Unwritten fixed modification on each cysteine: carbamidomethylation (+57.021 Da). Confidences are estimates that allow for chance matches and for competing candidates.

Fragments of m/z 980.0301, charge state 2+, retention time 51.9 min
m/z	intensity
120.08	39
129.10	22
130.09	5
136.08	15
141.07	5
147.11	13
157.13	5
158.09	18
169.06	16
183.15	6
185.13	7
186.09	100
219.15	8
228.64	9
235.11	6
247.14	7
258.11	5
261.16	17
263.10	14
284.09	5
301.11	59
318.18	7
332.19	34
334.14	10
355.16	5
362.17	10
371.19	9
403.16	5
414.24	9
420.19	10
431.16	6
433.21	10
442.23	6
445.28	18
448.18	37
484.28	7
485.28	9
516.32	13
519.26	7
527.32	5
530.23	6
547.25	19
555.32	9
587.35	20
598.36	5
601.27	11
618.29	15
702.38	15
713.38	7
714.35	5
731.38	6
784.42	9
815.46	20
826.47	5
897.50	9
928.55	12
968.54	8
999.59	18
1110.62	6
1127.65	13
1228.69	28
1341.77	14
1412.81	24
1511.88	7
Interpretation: NADFVALTQAILDAAIANK 99%
Modified residues: none | Chemical formula: C87H143N23O28 | Mass error: -0.8 ppm | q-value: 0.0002 | Order not shown by the fragments: N1-A2
Explained peaks:
120.08	39	F immonium
129.10	22	y(1)-H2O
130.09	5	y(1)-NH3
136.08	15	?
141.07	5	?
147.11	13	y(1)
157.13	5	int(AL-CO)
158.09	18	a(2)
169.06	16	b(2)-NH3
183.15	6	?
185.13	7	int(AL)
186.09	100	b(2)
219.15	8	int(FV-CO)
228.64	9	?
235.11	6	int(DF-CO)
247.14	7	int(FV)
258.11	5	int(DAA)
261.16	17	y(2)
263.10	14	int(DF)
284.09	5	b(3)-NH3
301.11	59	b(3)
318.18	7	int(FVA)
332.19	34	y(3)
334.14	10	int(ADF)
355.16	5	?
362.17	10	int(DFV)
371.19	9	int(LDAA)
403.16	5	?
414.24	9	int(ALTQ)
420.19	10	a(4)
431.16	6	b(4)-NH3
433.21	10	int(ADFV)
442.23	6	?
445.28	18	y(4)
448.18	37	b(4)
484.28	7	?
485.28	9	?
516.32	13	y(5)
519.26	7	a(5)
527.32	5	?
530.23	6	b(5)-NH3
547.25	19	b(5)
555.32	9	y(11)-H2O^2+
587.35	20	y(6)
598.36	5	?
601.27	11	b(6)-NH3
618.29	15	b(6)
702.38	15	y(7)
713.38	7	?
714.35	5	b(7)-NH3
731.38	6	b(7)
784.42	9	?
815.46	20	y(8)
826.47	5	?
897.50	9	?
928.55	12	y(9)
968.54	8	?
999.59	18	y(10)
1110.62	6	y(11)-NH3
1127.65	13	y(11)
1228.69	28	y(12)
1341.77	14	y(13)
1412.81	24	y(14)
1511.88	7	y(15)

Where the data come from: The proteins had been digested by trypsin. These are HCD spectra acquired on Q Exactive HF.